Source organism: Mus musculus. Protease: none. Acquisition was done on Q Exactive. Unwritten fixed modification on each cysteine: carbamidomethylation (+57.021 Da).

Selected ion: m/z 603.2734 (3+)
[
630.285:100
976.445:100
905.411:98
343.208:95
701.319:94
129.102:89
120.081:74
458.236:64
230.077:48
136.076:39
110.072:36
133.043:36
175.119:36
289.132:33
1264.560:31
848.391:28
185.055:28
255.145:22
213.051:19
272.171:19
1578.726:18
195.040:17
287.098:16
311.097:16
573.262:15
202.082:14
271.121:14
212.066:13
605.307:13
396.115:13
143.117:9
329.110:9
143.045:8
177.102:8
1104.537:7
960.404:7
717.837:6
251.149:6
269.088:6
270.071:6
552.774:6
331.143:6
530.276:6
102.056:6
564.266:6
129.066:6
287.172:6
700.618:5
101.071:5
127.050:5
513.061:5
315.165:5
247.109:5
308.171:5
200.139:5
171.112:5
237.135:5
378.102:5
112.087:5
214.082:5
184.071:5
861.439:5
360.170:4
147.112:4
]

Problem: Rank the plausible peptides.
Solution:
  DNGSGLCKAGFAGDDAPR	0.99

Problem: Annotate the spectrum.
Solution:
101.071: internal AG-CO
112.087: immonium R-NH3
120.081: immonium F
129.066: internal AG
133.043: immonium C(cam)
143.117: internal GL-CO
171.112: internal GL
175.119: y(1)
200.139: internal KA
202.082: a(2)
212.066: b(2)-H2O
213.051: b(2)-NH3
230.077: b(2)
255.145: y(2)-NH3
269.088: b(3)-H2O
270.071: b(3)-NH3
272.171: y(2)
287.098: b(3)
289.132: internal CK
315.165: internal GSGL
331.143: internal GLC
343.208: y(3)
360.170: internal CKA
458.236: y(4)
552.774: y(11)^2
573.262: y(5)
630.285: y(6)
701.319: y(7)
717.837: y(14)^2
848.391: y(8)
905.411: y(9)
976.445: y(10)
1104.537: y(11)
1264.560: y(12)
1578.726: y(16)

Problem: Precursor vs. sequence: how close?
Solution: Expected m/z 603.2724; deviation +1.6 ppm.

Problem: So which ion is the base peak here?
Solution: Ion y(6) is the peak at m/z 630.285: the last 6 residues (GDDAPR), charge 1+.